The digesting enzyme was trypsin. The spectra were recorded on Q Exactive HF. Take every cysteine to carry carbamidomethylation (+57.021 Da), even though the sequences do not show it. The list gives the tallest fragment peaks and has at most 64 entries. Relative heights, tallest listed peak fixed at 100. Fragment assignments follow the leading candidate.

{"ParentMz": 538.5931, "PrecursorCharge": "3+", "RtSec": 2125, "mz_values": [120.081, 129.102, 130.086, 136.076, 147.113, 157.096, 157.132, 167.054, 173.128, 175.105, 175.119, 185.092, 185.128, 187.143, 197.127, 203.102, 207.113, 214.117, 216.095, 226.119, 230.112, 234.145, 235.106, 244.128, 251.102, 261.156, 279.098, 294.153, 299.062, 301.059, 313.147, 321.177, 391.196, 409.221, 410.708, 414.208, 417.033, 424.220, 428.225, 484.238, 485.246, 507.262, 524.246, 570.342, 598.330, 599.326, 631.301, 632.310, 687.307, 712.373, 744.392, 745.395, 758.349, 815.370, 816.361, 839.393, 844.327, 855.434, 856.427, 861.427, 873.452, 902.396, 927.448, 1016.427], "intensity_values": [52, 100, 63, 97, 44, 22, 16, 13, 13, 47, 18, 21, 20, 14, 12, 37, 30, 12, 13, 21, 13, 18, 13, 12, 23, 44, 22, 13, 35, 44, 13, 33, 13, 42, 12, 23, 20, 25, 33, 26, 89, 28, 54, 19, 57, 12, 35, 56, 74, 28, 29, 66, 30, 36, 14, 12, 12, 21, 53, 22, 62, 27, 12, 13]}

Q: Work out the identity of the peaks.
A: 175.119 is y1, 409.221 is y3, 524.246 is y4, 687.307 is y5, 758.349 is y6, 815.370 is y7, 902.396 is y8, 1016.427 is y9, 414.208 is b3, 485.246 is b4, 598.330 is b5, 712.373 is b6, 856.427 is b8, 927.448 is b9, 391.196 is b7-H2O(2+), 839.393 is b8-NH3, 216.095 is int. SGA, 120.081 is imm. F, 136.076 is imm. Y

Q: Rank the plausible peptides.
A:
1. RQEAINSGAYDFSR [99%]

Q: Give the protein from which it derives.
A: Bee-milk protein (100113779, A0A7M7QCY3), residues 41 to 54.

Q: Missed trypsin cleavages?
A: 1, on the C-terminal side of R1.